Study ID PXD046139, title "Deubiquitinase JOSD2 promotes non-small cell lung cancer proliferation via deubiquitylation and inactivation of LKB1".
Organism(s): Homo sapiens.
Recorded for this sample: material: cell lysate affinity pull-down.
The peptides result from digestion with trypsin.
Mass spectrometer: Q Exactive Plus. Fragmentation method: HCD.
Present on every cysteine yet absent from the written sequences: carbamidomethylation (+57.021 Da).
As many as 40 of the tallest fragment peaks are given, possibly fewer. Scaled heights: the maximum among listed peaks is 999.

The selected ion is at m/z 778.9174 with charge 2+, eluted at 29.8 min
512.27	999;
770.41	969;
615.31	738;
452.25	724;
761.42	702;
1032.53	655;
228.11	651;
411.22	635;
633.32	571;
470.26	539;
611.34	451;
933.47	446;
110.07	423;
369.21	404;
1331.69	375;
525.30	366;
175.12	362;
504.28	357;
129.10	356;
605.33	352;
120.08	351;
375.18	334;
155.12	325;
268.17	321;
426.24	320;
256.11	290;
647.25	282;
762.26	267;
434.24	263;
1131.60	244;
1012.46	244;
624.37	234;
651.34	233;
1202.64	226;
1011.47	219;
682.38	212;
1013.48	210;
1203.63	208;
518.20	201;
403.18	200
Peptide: unidentified